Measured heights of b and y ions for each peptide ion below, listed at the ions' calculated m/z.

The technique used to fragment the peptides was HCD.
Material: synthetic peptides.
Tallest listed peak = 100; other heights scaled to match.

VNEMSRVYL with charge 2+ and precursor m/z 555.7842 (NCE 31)
132.102	14	y1
214.119	40	b2
295.165	11	y2
343.161	15	b3
359.171	6	b6++
550.335	6	y4
637.367	55	y5
717.335	21	b6
768.407	60	y6
816.403	15	b7
897.450	100	y7
979.467	7	b8
1011.493	55	y8

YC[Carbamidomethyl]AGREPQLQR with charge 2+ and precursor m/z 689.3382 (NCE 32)
175.119	66	y1
303.178	5	y2
324.101	32	b2
395.138	4	b3
527.791	14	y9++
538.253	5	b9++
602.282	5	b10++
607.807	6	y10++
608.261	18	b5
641.373	100	y5
737.304	57	b6
770.416	26	y6
962.415	24	b8
1075.499	26	b9
1203.557	46	b10

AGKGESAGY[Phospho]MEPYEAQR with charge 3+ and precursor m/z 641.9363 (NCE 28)
175.119	4	y1
303.178	3	y2
374.215	11	y3
382.190	60	y6++
443.225	4	b5
451.176	12	b9++
503.257	19	y4
516.696	2	b10++
530.257	4	b6
581.218	5	b11++
601.294	6	b7
629.744	1	b12++
658.315	7	b8
666.321	19	y5
763.373	100	y6
892.416	10	y7
901.345	28	b9
1023.456	5	y8
1032.386	13	b10
1161.428	20	b11

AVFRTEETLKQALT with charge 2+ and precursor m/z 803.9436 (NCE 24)
171.113	2	b2
233.150	2	y2
432.245	12	y4
474.282	4	b4
560.340	11	y5
575.330	2	b5
588.325	3	b10++
645.357	2	y11++
652.354	48	b11++
673.424	3	y6
687.872	82	b12++
704.373	9	b6
718.891	3	y12++
744.414	100	b13++
774.472	4	y7
833.415	18	b7
903.515	1	y8
934.463	13	b8
1047.547	61	b9
1175.642	35	b10
1303.700	3	b11

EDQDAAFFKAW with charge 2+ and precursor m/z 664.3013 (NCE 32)
205.097	70	y1
245.077	17	b2
276.134	45	y2
373.135	13	b3
404.229	100	y3
488.162	9	b4
551.298	65	y4
559.199	9	b5
630.237	12	b6
698.366	52	y5
769.403	44	y6
777.305	6	b7
840.440	23	y7
924.373	4	b8
955.467	24	y8
1123.505	6	b10

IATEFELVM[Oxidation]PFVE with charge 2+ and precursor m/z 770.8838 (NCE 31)
148.060	31	y1
185.128	27	b2
247.129	52	y2
415.219	18	b4
491.250	100	y4
638.285	27	y5
691.330	44	b6
804.414	30	b7
903.482	35	b8
1050.518	44	b9

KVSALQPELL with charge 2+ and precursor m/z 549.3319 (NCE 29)
132.102	26	y1
245.186	36	y2
314.195	10	b6++
315.203	4	b3
362.721	8	b7++
386.240	4	b4
427.243	6	b8++
471.281	50	y4
499.324	18	b5
627.382	99	b6
853.478	100	b8
966.562	38	b9

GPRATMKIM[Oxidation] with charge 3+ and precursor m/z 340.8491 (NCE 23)
155.081	3	b2
156.095	7	b3++
166.053	14	y1
191.614	5	b4++
242.137	28	b5++
279.137	26	y2
307.658	2	b6++
311.183	15	b3
320.164	4	y5++
371.705	2	b7++
382.220	15	b4
407.232	85	y3
428.247	9	b8++
433.733	53	y7++
482.259	40	y8++
483.267	35	b5
538.273	100	y4
614.308	8	b6
639.320	9	y5
742.403	2	b7

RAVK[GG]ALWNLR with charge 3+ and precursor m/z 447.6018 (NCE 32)
175.119	15	y1
285.180	5	b4++
288.203	6	y2
294.666	2	y4++
320.698	4	b5++
327.214	13	b3
351.208	1	y5++
377.240	1	b6++
402.246	30	y3
470.280	2	b7++
569.352	10	b4
588.325	100	y4
640.389	14	b5
701.409	31	y5
753.473	6	b6
772.446	23	y6

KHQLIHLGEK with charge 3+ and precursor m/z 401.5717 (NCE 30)
147.113	77	y1
254.156	2	b4++
266.161	13	b2
276.155	11	y2
292.164	42	y5++
333.177	79	y3
348.706	4	y6++
394.220	11	b3
405.248	6	y7++
435.769	4	b7++
446.261	100	y4
464.280	15	b8++
469.277	4	y8++
507.304	21	b4
528.801	19	b9++
537.806	96	y9++
583.320	72	y5
620.388	13	b5
696.404	30	y6
757.447	6	b6
809.488	36	y7
937.547	19	y8